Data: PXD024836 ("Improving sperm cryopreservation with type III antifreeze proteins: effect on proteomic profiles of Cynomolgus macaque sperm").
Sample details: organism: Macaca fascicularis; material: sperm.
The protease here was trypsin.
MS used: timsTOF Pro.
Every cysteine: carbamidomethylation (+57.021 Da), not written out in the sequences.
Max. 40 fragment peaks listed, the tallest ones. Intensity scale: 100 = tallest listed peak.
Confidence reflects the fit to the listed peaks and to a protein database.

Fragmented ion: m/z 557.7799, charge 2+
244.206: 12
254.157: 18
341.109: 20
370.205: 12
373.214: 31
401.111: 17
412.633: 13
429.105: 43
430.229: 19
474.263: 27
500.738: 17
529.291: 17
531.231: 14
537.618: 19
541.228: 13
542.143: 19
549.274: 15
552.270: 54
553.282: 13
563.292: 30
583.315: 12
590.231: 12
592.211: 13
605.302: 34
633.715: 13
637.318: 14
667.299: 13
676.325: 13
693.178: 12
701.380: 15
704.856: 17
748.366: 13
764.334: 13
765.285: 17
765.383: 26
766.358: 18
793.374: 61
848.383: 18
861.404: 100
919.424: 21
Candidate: PRPPDTEFR
ID confidence: fairly high, 95%
Theoretical neutral mass: 1113.5567 Da; Explained intensity: 38%; Bond coverage: 4 of 8; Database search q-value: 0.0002; Order not shown by the fragments: P1-R2, T6-E7, F8-R9
Ions assigned:
244.206: 12 <?>
254.157: 18 <b2>
341.109: 20 <?>
370.205: 12 <?>
373.214: 31 <?>
401.111: 17 <?>
412.633: 13 <?>
429.105: 43 <?>
430.229: 19 <?>
474.263: 27 <?>
500.738: 17 <y8-NH3++>
529.291: 17 <?>
531.231: 14 <?>
537.618: 19 <?>
541.228: 13 <?>
542.143: 19 <?>
549.274: 15 <precursor-NH3++>
552.270: 54 <y4>
553.282: 13 <?>
563.292: 30 <b5>
583.315: 12 <?>
590.231: 12 <?>
592.211: 13 <?>
605.302: 34 <?>
633.715: 13 <?>
637.318: 14 <?>
667.299: 13 <y5>
676.325: 13 <?>
693.178: 12 <?>
701.380: 15 <?>
704.856: 17 <?>
748.366: 13 <?>
764.334: 13 <?>
765.285: 17 <?>
765.383: 26 <a7>
766.358: 18 <?>
793.374: 61 <b7>
848.383: 18 <?>
861.404: 100 <y7>
919.424: 21 <?>